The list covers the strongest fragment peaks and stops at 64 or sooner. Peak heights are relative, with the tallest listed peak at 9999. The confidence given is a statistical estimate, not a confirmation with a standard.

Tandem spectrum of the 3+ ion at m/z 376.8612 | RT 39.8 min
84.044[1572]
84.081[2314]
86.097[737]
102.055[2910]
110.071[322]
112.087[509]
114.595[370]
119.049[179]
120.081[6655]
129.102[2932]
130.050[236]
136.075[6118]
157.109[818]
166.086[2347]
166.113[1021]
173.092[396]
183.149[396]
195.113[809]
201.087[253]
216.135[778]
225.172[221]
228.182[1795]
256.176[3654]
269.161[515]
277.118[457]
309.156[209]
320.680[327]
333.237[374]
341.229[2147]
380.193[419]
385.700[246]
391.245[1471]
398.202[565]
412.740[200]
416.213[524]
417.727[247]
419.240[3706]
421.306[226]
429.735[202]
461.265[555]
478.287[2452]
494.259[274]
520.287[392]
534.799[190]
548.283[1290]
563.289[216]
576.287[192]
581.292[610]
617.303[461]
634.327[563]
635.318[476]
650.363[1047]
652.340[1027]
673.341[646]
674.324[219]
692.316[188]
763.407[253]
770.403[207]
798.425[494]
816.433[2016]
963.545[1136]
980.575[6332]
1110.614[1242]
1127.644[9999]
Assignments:
y1+ +F: 166.09
y4+ +KAE: 494.26
y5+ +S: 581.29
b2+ +RV: 256.18
b3+ +Y: 419.24
b4+ +E: 548.28
b5+ +S: 635.32
b6+ +K: 763.41
b7++ +A: 417.73
y2-H2O+: 277.12
b2-NH3++: 120.08
b5-H2O+: 617.30
b5-H2O++: 309.16
b7-H2O+: 816.43
a2+: 228.18
a3+: 391.25
a4+: 520.29
internal ESKA: 416.21
imm. E-H2O: 84.04
imm. K-NH3: 84.08
imm. E: 102.06
imm. R-NH3: 112.09
imm. Y: 136.08
Sequence: RVYESKAEF, probability 0.99
Modified residues: none
Error: +0.6 ppm
Bonds covered: 7 of 8
Organism: Homo sapiens
Stretches of unproven order: R1-V2

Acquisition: In terms of species, the sample is from Homo sapiens. Recorded for this sample: extract: MHC class I immunoprecipitated peptides. The peptides went into the measurement without being digested by a protease. The measurements were made on orbitrap.